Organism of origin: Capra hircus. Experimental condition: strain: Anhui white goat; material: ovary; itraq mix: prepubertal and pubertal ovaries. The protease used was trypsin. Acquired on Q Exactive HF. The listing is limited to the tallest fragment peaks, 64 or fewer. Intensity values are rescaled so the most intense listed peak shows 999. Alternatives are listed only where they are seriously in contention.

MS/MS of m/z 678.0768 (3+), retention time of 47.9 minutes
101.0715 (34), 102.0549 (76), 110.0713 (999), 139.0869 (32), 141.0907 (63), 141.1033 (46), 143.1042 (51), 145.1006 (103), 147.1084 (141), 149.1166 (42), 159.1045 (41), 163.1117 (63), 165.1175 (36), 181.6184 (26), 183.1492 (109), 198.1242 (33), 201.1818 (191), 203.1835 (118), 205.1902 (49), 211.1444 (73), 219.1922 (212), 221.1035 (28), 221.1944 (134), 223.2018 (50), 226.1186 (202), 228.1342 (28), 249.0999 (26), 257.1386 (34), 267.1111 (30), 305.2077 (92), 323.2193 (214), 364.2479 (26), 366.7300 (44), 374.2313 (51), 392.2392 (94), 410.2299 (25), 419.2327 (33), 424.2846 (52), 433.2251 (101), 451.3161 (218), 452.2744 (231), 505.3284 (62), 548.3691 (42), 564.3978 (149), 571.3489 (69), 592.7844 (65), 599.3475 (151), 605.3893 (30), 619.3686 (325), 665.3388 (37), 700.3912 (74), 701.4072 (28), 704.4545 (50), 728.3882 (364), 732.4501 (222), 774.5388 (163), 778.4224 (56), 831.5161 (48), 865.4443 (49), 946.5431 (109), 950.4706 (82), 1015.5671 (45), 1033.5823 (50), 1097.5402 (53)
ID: (itraq8)-SLNLVDSPQPLLK(itraq8)
Confidence: confident, 99%
Mods: an iTRAQ 8-plex tag on the N-terminus and an iTRAQ 8-plex tag on K13; Explained intensity: 24%; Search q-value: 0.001; Protein: Phosphorylase b kinase regulatory subunit (PHKA2, A0A452E5H9); Organism: Capra hircus; Observed mass: 2031.209 Da
Fragment matches: 619.3686 = b3, 732.4501 = b4, 451.3161 = y1, 774.5388 = y4, 564.3978 = y2, 946.5431 = b6, 392.2392 = b1, 505.3284 = b2, 704.4545 = a4, 1033.5823 = b7, 831.5161 = b5, 1015.5671 = b7-H2O, 101.0715 = imm. Q, 364.2479 = a1